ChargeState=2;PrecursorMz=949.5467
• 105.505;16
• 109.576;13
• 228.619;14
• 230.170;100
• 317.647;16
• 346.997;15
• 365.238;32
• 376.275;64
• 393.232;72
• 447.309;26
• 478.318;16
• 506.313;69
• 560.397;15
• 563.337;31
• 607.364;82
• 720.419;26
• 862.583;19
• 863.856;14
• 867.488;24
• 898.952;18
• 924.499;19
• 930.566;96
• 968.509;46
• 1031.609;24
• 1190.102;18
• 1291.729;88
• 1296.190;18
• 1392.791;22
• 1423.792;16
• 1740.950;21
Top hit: (tmt)-YLTPYTPIC(cam)IAK(tmt)
Confidence in the match: high
Chemical formula: C84[13C]8H146N16[15N]2O22S
Precursor error: -0.0 ppm
Source protein: Xaa-Pro aminopeptidase 1 (XPNPEP1, A0A8V0ZD89)
Residues: 308-319
Observed mass: 1897.079 Da
Order not shown by the fragments: P4-Y5, P7-I8
Fragment ions:
• 105.505;16 "unknown"
• 109.576;13 "unknown"
• 228.619;14 "unknown"
• 230.170;100 "whole tag"
• 317.647;16 "unknown"
• 346.997;15 "unknown"
• 365.238;32 "a(1)"
• 376.275;64 "y(1)"
• 393.232;72 "b(1)"
• 447.309;26 "y(2)"
• 478.318;16 "a(2)"
• 506.313;69 "b(2)"
• 560.397;15 "y(3)"
• 563.337;31 "unknown"
• 607.364;82 "b(3)"
• 720.419;26 "y(4)"
• 862.583;19 "unknown"
• 863.856;14 "unknown"
• 867.488;24 "b(5)"
• 898.952;18 "unknown"
• 924.499;19 "unknown"
• 930.566;96 "y(6)"
• 968.509;46 "unknown"
• 1031.609;24 "y(7)"
• 1190.102;18 "unknown"
• 1291.729;88 "y(9)"
• 1296.190;18 "unknown"
• 1392.791;22 "y(10)"
• 1423.792;16 "unknown"
• 1740.950;21 "unknown"

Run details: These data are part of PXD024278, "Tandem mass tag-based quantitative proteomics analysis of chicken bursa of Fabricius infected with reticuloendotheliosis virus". Organism of origin: Gallus gallus. Recorded for this sample: strain: specific-pathogen-free chicken; material: bursa of Fabricius; fraction: 8. Proteins were subjected to digestion with trypsin. Acquisition: HCD on Q Exactive Plus.